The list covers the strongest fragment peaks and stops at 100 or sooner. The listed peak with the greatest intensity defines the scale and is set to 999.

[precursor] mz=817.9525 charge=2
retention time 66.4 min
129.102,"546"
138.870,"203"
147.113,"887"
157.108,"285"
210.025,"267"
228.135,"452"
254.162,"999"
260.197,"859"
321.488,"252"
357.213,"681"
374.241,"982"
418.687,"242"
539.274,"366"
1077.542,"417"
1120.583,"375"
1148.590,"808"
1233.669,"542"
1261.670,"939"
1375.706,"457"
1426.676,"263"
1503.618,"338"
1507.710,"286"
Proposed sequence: RPHTTGLNAEAINLK 90%
Modifications: none; Share of listed intensity explained: 81%; Protein: Dihydrolipoyl dehydrogenase (LtaPh_3235200, A0A640KRD1); Residues: 284-298; Species: Leishmania tarentolae; Measured neutral mass: 1633.890 Da; Order not fixed by the main ion series: R1-P2, H3-E10
Fragment assignments: y1 147.113, y2 260.197, y3 374.241, b2 254.162, b10 1077.542, b10^2 539.274, b11 1148.590, b12 1261.670, b13 1375.706, y1-18 129.102, y3-17 357.213, a11 1120.583, a12 1233.669, int. LN 228.135

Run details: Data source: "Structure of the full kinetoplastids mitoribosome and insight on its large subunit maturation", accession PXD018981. The study's record names Leishmania tarentolae and Trypanosoma cruzi cruzi. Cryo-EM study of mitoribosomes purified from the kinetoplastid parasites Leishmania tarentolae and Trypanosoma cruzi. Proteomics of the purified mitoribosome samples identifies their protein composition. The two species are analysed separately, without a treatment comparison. The protease here was trypsin. What were the spectra measured on? Q Exactive.